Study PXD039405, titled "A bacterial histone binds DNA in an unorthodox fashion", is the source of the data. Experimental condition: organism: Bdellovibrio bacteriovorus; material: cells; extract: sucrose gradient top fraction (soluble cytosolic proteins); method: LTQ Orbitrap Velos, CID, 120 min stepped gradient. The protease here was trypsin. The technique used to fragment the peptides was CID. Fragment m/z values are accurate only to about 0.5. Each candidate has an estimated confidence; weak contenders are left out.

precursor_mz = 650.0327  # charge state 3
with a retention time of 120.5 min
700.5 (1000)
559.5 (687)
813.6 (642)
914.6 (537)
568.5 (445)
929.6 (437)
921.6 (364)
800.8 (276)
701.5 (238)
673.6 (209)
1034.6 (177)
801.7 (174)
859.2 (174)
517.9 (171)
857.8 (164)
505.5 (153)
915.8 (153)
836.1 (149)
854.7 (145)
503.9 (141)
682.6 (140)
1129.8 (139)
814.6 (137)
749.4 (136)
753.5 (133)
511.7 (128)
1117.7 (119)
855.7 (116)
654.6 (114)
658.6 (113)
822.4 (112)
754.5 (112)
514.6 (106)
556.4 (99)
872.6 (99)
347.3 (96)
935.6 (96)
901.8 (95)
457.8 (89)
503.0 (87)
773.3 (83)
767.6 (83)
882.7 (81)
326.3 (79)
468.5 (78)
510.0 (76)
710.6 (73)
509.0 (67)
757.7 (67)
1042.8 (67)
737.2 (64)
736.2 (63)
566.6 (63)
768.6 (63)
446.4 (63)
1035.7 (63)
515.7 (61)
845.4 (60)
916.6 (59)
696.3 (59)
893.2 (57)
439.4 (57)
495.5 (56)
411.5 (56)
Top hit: VNGDHLITALTIDPEVLK
Estimated probability: 90%
Elemental formula: C87H146N22O28; Theoretical neutral mass: 1947.0677 Da; Intensity explained: 59%; Cleavages seen: 7 of 17; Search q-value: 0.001; Protein's organism: Bdellovibrio bacteriovorus; Precursor neutral mass: 1947.076 Da
Fragment assignments:
mz,ion
457.8,y8^2
505.5,y9-18^2
509.0,b10-18^2
514.6,y9^2
517.9,b10^2
559.5,b11-18^2
568.5,b11^2
673.6,b13-18^2
682.6,b13^2
700.5,y6
701.5,y6+i
749.4,b7
813.6,y7
814.6,y7+i
836.1,b16-18^2
859.2,y16-18^2
901.8,b17^2
914.6,y8
915.8,y8+i
921.6,b9
1034.6,b10
1035.7,b10+i
1117.7,b11-18